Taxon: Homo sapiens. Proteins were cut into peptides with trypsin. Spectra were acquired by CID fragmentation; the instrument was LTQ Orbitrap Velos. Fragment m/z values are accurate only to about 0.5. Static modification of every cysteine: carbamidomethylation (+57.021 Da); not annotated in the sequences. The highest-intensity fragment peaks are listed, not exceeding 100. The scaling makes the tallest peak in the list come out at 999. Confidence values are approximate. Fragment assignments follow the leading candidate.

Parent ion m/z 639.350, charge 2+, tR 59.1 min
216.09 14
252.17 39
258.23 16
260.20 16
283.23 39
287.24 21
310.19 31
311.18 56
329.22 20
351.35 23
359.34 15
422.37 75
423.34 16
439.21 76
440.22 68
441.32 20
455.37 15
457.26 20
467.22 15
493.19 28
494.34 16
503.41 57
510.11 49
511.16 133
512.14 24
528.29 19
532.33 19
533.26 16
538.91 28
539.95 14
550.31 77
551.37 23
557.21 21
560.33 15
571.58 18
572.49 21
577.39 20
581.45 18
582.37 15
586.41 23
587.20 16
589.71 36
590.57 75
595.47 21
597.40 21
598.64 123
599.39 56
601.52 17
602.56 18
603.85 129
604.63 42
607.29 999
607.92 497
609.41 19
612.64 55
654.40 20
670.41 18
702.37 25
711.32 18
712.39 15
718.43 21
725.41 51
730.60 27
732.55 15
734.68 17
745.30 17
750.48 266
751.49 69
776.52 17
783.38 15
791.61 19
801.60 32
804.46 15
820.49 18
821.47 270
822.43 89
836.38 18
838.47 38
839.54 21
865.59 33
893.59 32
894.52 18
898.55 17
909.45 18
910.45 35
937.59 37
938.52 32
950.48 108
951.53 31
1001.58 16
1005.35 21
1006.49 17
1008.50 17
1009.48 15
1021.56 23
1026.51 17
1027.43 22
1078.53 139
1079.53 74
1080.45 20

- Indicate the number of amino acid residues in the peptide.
  Number of residues: 13.

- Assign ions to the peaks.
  [(252.17, "y2"), (351.35, "y3"), (422.37, "y4"), (550.31, "y5"), (750.48, "y7"), (821.47, "y8"), (950.48, "y9"), (1021.56, "y10"), (1078.53, "y11"), (311.18, "b4-NH3"), (439.21, "b5-H2O"), (510.11, "b6-H2O"), (511.16, "b6-NH3"), (838.47, "b9-H2O"), (910.45, "b10-NH3"), (423.34, "y4 iso1"), (512.14, "b6-NH3 iso1"), (551.37, "y5 iso1"), (751.49, "y7 iso1"), (822.43, "y8 iso1"), (839.54, "b9-H2O iso1"), (951.53, "y9 iso1")]

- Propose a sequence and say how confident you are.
  QAGAEALSQAVAR[Label:13C(6)]
Assignment confidence: 0.98

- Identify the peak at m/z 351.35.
  The identity of the m/z 351.35 peak is y3: the last 3 residues (VAR), charge 1+.